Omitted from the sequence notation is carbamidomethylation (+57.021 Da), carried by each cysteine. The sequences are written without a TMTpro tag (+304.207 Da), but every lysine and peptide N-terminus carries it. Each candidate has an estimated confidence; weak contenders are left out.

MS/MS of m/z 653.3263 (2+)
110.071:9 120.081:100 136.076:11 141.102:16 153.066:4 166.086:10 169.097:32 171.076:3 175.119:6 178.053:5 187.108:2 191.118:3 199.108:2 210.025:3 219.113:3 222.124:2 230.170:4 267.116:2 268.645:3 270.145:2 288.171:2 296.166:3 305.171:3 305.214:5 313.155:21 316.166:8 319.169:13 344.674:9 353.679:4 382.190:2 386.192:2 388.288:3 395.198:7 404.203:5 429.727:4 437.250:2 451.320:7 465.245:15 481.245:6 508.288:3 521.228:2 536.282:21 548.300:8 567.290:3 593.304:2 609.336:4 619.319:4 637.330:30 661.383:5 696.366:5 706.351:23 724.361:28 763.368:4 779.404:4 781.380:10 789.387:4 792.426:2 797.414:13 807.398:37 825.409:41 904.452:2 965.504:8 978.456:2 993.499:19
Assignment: CATSTPAFF (confidence 0.99)
Modified residues: only the fixed ones
Chemical formula: C53[13C]7H89N11[15N]2O17S
Monoisotopic mass: 1304.6396 Da
Share of listed intensity explained: 74%
Taxon: Mus musculus
Neutral mass: 1304.638 Da
Stretches of unproven order: P6-A7
Assigned peaks: immonium F (120.081), internal PA-CO (141.102), y1 (166.086), internal PA (169.097), internal AF-CO (191.118), internal TP (199.108), internal AF (219.113), internal TPA (270.145), cleaved tag (305.214), y2 (313.155), internal PAF (316.166), a1 (437.250), b1 (465.245), y4 (481.245), a2 (508.288), b2 (536.282), a3 (609.336), b3-H2O (619.319), b3 (637.330), a4 (696.366), b4-H2O (706.351), b4 (724.361), a5 (797.414), b5-H2O (807.398), b5 (825.409), b6-H2O (904.452), a7 (965.504), b7 (993.499)

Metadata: Species listed for the study: Acyrthosiphon pisum and Mus musculus. The sample: material: tissue membrane protein fraction (pooled TMT mix of six tissues); tmt channels: kidney, heart, brain, liver, brown adipose tissue, white adipose tissue (2 replicates each), tissue mixture; extract: SDC-ACE enriched de-palmitoylated peptides; method: TMTpro labelling, high pH RP fractionation, Orbitrap Exploris 480, HCD; fraction: high pH fraction 04. Enzymatic digestion was performed using trypsin. Fragmented using HCD.